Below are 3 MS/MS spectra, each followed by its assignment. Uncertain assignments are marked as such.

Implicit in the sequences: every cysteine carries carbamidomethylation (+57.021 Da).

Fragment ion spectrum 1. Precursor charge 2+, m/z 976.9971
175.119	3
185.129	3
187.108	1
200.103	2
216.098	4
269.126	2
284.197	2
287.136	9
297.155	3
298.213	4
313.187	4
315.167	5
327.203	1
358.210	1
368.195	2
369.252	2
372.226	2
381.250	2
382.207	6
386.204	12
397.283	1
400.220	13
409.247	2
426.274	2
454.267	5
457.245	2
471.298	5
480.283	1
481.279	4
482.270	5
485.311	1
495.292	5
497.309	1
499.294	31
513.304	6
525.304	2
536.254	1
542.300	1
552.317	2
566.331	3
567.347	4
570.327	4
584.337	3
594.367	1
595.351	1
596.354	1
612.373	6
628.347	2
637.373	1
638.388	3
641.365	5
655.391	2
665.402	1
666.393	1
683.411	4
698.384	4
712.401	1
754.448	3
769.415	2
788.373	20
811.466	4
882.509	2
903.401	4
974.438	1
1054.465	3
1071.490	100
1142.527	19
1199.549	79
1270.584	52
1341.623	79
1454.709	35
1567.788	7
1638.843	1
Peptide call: VSQALIAAGAPADCEPQVR
Assignment confidence: 99%
Theoretical neutral mass: 1951.9786 Da; Cleavages seen: 15 of 18; Protein: Arginine--tRNA ligase (argS, A0ABD0BUD5); Position in protein: 11-29; Observed mass: 1951.980 Da
Matched peaks:
175.119  y1
628.347  y5
788.373  y6
903.401  y7
974.438  y8
1071.490  y9
536.254  y9(2+)
1142.527  y10
1199.549  y11
1270.584  y12
1341.623  y13
1567.788  y15
1638.843  y16
187.108  b2
315.167  b3
386.204  b4
499.294  b5
612.373  b6
683.411  b7
754.448  b8
811.466  b9
882.509  b10
1454.709  b15
1054.465  y9-NH3
297.155  b3-H2O
368.195  b4-H2O
481.279  b5-H2O
594.367  b6-H2O
595.351  b6-NH3
665.402  b7-H2O
358.210  a4
185.129  internal-AL
200.103  internal-QA
216.098  internal-SQ
269.126  internal-SQA-H2O
287.136  internal-SQA
298.213  internal-ALI
313.187  internal-QAL
369.252  internal-ALIA
400.220  internal-SQAL
426.274  internal-QALI

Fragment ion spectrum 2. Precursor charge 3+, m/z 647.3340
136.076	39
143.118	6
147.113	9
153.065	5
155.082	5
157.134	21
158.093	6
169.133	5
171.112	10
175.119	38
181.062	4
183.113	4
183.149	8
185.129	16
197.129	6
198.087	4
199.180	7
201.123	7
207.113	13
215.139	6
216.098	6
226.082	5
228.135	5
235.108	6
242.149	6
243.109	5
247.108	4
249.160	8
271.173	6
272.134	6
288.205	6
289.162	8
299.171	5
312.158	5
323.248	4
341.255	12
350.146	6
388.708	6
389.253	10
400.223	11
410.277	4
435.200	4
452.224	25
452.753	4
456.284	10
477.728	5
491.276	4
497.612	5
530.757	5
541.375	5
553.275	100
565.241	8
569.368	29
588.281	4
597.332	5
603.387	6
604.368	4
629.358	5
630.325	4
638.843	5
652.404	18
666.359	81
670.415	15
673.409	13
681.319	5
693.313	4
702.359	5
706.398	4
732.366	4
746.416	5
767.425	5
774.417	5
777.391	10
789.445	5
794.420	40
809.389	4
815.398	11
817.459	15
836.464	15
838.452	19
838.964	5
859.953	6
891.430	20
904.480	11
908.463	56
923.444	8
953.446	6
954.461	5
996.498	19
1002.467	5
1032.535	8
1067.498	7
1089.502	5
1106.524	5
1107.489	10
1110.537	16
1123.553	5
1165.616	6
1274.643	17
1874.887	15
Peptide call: KLVDITM[Oxidation]SQNQLTYNR
Assignment confidence: 65%
Next best: KLVDITM[Oxidation]SQNQITYNR - 35%
Mass alone cannot separate the I and L versions.
Observed mass: 1938.980 Da
Matched peaks (first sequence):
175.119  y1
289.162  y2
452.224  y3
553.275  y4
666.359  y5
794.420  y6
908.463  y7
1123.553  y9
341.255  b3
456.284  b4
569.368  b5
670.415  b6
817.459  b7
904.480  b8
1032.535  b9
1274.643  b11
158.093  y1-NH3
272.134  y2-NH3
435.200  y3-NH3
777.391  y6-NH3
388.708  y6-H2O(2+)
891.430  y7-NH3
1106.524  y9-NH3
323.248  b3-H2O
652.404  b6-H2O
400.223  b7-H2O(2+)
541.375  a5
197.129  internal-IT-H2O
198.087  internal-SQ-H2O
215.139  internal-IT
216.098  internal-SQ
242.149  internal-QL
243.109  internal-QN
136.076  Y immonium

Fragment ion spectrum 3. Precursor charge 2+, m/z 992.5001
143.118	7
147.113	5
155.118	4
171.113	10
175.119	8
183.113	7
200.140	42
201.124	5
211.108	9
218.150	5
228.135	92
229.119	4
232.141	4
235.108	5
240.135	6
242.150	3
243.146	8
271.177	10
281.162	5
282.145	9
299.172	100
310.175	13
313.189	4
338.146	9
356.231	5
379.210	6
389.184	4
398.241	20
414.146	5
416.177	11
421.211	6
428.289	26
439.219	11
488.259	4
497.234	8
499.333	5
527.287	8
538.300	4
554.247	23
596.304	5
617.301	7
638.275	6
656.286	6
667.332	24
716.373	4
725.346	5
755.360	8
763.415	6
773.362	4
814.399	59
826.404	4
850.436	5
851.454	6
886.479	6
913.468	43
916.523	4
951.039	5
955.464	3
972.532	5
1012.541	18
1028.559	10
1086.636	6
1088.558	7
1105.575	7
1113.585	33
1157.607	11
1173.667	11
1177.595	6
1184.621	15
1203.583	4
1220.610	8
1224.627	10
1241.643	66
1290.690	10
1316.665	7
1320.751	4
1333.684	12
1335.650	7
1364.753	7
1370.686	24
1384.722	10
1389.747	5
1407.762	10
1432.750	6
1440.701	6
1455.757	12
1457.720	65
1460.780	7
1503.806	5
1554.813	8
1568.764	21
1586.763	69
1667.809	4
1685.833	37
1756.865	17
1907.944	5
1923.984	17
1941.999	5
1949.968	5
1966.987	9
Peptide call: NLAVESEGATVVFLDEYK
Assignment confidence: 99%
Theoretical neutral mass: 1982.9837 Da; Cleavages seen: 16 of 17; Protein: Arginine--tRNA ligase (argS, A0ABD0BUD5); Position in protein: 276-293; Observed mass: 1982.986 Da
Matched peaks:
147.113  y1
310.175  y2
439.219  y3
554.247  y4
667.332  y5
814.399  y6
913.468  y7
1012.541  y8
1113.585  y9
1184.621  y10
1241.643  y11
1370.686  y12
1457.720  y13
1586.763  y14
1685.833  y15
1756.865  y16
228.135  b2
299.172  b3
398.241  b4
527.287  b5
421.211  y3-H2O
1224.627  y11-NH3
1440.701  y13-NH3
1568.764  y14-H2O
1667.809  y15-H2O
211.108  b2-NH3
281.162  b3-H2O
282.145  b3-NH3
596.304  b6-H2O
725.346  b7-H2O
200.140  a2
271.177  a3
143.118  internal-AV-CO
171.113  internal-AV
183.113  internal-TV-H2O
201.124  internal-TV
229.119  internal-VE

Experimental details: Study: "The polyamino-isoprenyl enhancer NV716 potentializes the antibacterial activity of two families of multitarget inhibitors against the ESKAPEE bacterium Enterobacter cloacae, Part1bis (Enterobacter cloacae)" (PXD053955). This one is from Enterobacter cloacae. The peptides result from digestion with trypsin. The mass spectrometer was Q Exactive Plus. Fragment peaks have been charge-reduced to 1+ wherever their charge could be determined.